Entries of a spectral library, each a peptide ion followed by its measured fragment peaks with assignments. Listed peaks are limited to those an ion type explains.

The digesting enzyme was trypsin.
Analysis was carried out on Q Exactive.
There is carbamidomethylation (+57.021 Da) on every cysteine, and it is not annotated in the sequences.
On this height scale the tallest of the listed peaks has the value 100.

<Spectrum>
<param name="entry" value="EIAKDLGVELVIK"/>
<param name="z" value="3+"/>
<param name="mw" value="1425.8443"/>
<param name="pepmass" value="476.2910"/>
<mz_array>129.10 147.11 539.28 260.20 215.14 130.09 243.13 601.39 102.06 342.20 185.17 359.27 472.35 286.14 213.16 229.12 200.14 709.39 201.12 225.12 414.24 399.23 157.10 583.39 324.19 315.17 385.21 242.19 296.16 357.21</mz_array>
<intensity_array>100 49 41 39 37 29 26 24 23 21 19 17 15 14 14 14 12 11 10 9 8 8 7 7 6 5 5 5 4 4</intensity_array>
<annotation>"y1-H2O" "y1" "b5-H2O" "y2" "a2" "y1-NH3" "b2" "y5" "a1" "internal VEL" "internal LV-CO" "y3" "y4" "internal DLG" "internal LV" "internal DL" "internal AK" "b7-H2O" "internal DL-CO" "b2-H2O" "internal KDLG" "internal LGVE" "internal GV" "y5-H2O" "internal VEL-H2O" "internal AKD" "internal DLGV" "y2-H2O" "b3-H2O" "internal KDL"</annotation>
</Spectrum>
ID confidence: 99%

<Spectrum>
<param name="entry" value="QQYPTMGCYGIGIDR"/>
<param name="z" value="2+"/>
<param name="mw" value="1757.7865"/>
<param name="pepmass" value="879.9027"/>
<mz_array>1339.61 136.08 1010.47 239.11 175.12 240.10 257.12 1502.68 1141.52 460.25 171.11 630.36 101.07 420.19 199.11 402.18 1242.55 403.16 181.10 953.45 793.42 1322.59 290.15 1321.60 871.40 104.05 273.12 381.12 133.04 261.12 870.89 112.09 993.44 330.15</mz_array>
<intensity_array>100 68 51 47 36 30 30 29 26 18 16 15 13 12 12 12 12 11 9 9 7 6 5 4 2 2 2 2 2 2 2 2 2 2</intensity_array>
<annotation>"y12" "imm Y" "y9" "b2-H2O" "y1" "b2-NH3" "b2" "y13" "y10" "y4" "internal GI" "y6" "a1" "b3" "internal PT" "b3-H2O" "y11" "b3-NH3" "internal PT-H2O" "y8" "y7" "y12-NH3" "y2" "y12-H2O" "p-NH3++" "imm M" "y2-NH3" "internal GCY" "imm C(cam)" "internal YP" "p-H2O++" "imm R-NH3" "y9-NH3" "internal PTM"</annotation>
</Spectrum>
ID confidence: 99%

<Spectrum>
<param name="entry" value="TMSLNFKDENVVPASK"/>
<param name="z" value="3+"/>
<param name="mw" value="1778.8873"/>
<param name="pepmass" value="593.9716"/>
<mz_array>402.24 205.10 129.10 234.15 173.13 169.10 305.18 256.13 233.10 216.13 201.12 315.17 147.11 501.30 384.22 104.05 120.08 141.10 130.09 458.19 302.12 958.48 359.12 1086.58 228.13 320.13 276.17 287.17 487.22 197.13</mz_array>
<intensity_array>100 67 38 36 24 16 15 15 15 12 11 11 10 10 9 9 8 7 7 6 6 5 5 5 4 4 3 2 2 2</intensity_array>
<annotation>"y4" "a2" "y1-H2O" "y2" "internal SL-CO" "internal PA" "y3" "internal PAS" "b2" "y2-H2O" "internal SL" "internal SLN" "y1" "y5" "y4-H2O" "imm M" "imm F" "internal PA-CO" "y1-NH3" "internal DENV" "b3-H2O" "y9" "internal DEN" "y10" "internal LN" "b3" "internal FK" "y3-H2O" "internal KDEN" "internal VP"</annotation>
</Spectrum>
ID confidence: 99%

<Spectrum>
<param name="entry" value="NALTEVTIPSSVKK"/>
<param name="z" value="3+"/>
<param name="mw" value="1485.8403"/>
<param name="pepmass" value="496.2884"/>
<mz_array>645.39 129.10 147.11 254.11 275.21 272.12 371.19 859.53 548.34 299.17 758.48 330.17 130.09 499.29 958.58 461.31 382.21 102.06</mz_array>
<intensity_array>100 55 15 15 14 12 11 11 10 9 8 7 7 7 7 6 5 4</intensity_array>
<annotation>"y6" "y1-H2O" "y1" "internal PSS-H2O" "y2" "internal PSS" "internal PSSV" "y8" "y5" "b3" "y7" "internal TEV" "y1-NH3" "internal PSSVK" "y9" "y4" "b4-H2O" "imm E"</annotation>
</Spectrum>
ID confidence: 99%